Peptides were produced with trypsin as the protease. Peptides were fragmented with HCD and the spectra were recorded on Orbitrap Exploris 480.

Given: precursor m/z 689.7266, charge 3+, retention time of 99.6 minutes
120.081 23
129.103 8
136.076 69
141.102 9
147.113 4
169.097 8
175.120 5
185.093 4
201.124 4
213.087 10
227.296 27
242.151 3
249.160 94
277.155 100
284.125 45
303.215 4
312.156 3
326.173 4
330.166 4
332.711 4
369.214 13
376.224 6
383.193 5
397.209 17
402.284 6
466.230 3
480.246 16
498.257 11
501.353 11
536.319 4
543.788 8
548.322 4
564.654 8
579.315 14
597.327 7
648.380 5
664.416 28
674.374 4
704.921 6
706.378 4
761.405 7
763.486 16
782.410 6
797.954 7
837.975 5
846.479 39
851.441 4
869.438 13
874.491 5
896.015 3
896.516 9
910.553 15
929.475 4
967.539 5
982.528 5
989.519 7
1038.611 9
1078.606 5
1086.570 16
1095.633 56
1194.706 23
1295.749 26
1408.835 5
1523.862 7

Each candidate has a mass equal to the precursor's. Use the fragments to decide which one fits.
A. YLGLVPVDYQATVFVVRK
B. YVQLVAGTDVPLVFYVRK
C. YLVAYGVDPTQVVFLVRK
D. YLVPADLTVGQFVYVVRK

(D)
Ion matches (b and y): 6 for A, 4 for B, 7 for C and 22 for D.

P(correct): 0.99
Fragment matches: 120.081 immonium F; 129.103 y1-H2O; 136.076 immonium Y; 141.102 int PA-CO; 147.113 y1; 169.097 int PA; 201.124 int TV; 249.160 a2; 277.155 b2; 284.125 int PAD; 303.215 y2; 312.156 int DLT-H2O; 330.166 int DLT; 332.711 y5++; 376.224 b3; 383.193 int VPAD; 397.209 int PADL; 402.284 y3; 498.257 int PADLT; 501.353 y4; 548.322 y9++; 564.654 y15+++; 597.327 int PADLTV; 648.380 y11++; 664.416 y5; 704.921 y12++; 763.486 y6; 797.954 y14++; 846.479 y15++; 896.015 y16++; 910.553 y7; 1038.611 y8; 1078.606 y9-NH3; 1095.633 y9; 1194.706 y10; 1295.749 y11; 1408.835 y12; 1523.862 y13